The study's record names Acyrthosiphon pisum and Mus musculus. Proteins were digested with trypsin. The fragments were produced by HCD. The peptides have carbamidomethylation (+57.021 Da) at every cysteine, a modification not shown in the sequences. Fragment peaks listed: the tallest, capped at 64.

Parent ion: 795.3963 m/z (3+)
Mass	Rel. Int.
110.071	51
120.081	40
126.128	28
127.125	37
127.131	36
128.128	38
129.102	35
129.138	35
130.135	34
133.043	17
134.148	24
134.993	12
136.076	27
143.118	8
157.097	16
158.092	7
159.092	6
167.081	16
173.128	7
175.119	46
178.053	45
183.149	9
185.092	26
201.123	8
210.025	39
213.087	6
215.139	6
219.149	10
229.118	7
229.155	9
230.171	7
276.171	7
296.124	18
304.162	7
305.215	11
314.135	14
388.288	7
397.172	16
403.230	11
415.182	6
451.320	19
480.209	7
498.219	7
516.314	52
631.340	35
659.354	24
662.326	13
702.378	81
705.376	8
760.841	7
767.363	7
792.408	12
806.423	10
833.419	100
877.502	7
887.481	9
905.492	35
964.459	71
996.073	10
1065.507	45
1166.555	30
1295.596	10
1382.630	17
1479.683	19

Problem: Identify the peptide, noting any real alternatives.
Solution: VFKGLCSLPSETTMMADIVER (confidence 0.99)

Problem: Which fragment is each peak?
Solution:
120.081  F immonium
133.043  C(cam) immonium
157.097  internal PS-CO
158.092  y1-NH3
167.081  internal PS-H2O
173.128  internal SL-CO
175.119  y1
185.092  internal PS
201.123  internal SL
219.149  a2
229.118  internal DI
276.171  internal FK
296.124  internal PSE-H2O
304.162  y2
314.135  internal PSE
403.230  y3
415.182  internal PSET
516.314  y4
631.340  y5
702.378  y6
705.376  b6
792.408  b7
833.419  y7
877.502  a8
887.481  b8-H2O
905.492  b8
964.459  y8
1065.507  y9
1166.555  y10
1295.596  y11
1382.630  y12
1479.683  y13

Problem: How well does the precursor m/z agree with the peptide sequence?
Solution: Against the calculated m/z of 795.3935, the error is +3.6 ppm.